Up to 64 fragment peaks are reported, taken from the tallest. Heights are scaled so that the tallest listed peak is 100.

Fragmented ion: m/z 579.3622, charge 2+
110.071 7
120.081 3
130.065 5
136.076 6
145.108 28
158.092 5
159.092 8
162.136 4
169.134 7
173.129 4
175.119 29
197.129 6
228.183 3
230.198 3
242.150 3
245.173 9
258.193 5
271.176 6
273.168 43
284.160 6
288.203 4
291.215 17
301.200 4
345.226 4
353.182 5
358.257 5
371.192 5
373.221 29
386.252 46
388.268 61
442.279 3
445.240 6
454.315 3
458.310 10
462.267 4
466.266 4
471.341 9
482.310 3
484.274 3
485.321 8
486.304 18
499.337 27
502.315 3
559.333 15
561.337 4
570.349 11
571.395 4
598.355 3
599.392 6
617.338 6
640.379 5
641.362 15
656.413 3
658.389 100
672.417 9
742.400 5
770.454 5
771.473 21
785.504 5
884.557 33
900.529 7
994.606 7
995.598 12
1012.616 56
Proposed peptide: [iTRAQ4plex]-LDLLGNPK[iTRAQ4plex] [98%]
Modifications: an iTRAQ 4-plex tag on the N-terminus and an iTRAQ 4-plex tag on K8
Monoisotopic mass: 1156.7059 Da
Error: +3.4 ppm
Bond coverage: 7 of 7
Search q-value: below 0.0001
Source protein: Carboxylesterase 1D (Ces1d, Q8VCT4)
Location: 305-312
Neutral mass: 1156.710 Da
Order not fixed by the main ion series: none
Peak annotations: {"tag ion": 145.108, "a1": 230.198, "b1": 258.193, "y1": 291.215, "a2": 345.226, "b2": 373.221, "y2": 388.268, "a3": 458.310, "b3": 486.304, "y3": 502.315, "y4": 559.333, "a4": 571.395, "b4": 599.392, "b5": 656.413, "y5": 672.417, "b6": 770.454, "y6": 785.504, "y7": 900.529}
Apparently also in the isolation window: [iTRAQ4plex]-QLIPVSSLR, charge 2, m/z 578.86; its peaks: y1 175.119, y2 288.203, b2 386.252, y4 462.267, b3 499.337, y5 561.337, y6 658.389, y7 771.473, y8 884.557

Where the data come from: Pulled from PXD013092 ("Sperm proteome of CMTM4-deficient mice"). The sample originates from Mus musculus. Sample conditions: material: sperm; itraq mix: Cmtm4 knockout and wild type. Digested with trypsin. Data were collected on Q Exactive.